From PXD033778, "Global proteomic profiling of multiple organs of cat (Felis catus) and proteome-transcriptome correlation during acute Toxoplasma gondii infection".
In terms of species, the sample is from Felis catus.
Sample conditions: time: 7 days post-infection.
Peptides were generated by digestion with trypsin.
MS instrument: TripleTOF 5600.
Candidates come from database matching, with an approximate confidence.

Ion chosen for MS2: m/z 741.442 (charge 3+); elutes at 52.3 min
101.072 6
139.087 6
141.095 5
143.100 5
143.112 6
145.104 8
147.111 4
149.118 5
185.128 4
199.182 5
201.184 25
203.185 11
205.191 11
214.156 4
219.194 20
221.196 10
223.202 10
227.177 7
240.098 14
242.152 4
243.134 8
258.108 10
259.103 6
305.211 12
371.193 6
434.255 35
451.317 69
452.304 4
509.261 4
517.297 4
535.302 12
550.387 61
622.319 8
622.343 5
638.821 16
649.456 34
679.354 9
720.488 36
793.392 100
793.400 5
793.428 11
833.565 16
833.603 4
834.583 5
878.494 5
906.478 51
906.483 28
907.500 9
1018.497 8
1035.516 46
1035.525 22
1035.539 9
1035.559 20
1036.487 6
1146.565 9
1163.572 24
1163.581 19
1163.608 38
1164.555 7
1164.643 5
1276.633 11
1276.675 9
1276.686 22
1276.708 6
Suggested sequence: [iTRAQ8plex]-ETSGNLEQLLLAVVK[iTRAQ8plex]
Probability: 0.99
Molecular formula: C85[13C]14H172N24[15N]2O30 | Share of listed intensity explained: 41% | Backbone bonds with an ion: 14 of 14 | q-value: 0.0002
Fragment assignments:
451.32	y1 +K[iTRAQ8plex]
550.39	y2 +V
649.46	y3 +V
720.49	y4 +A
833.57	y5 +L
434.26	b1 +[iTRAQ8plex]-E
535.30	b2 +T
622.34	b3 +S
679.35	b4 +G
793.40	b5 +N
906.48	b6 +L
1035.53	b7 +E
1163.58	b8 +Q
1276.68	b9 +L
517.30	b2-H2O
1018.50	b7-NH3
1146.57	b8-NH3
259.10	internal-SGN
371.19	internal-LEQ
101.07	Q immonium
305.21	tag ion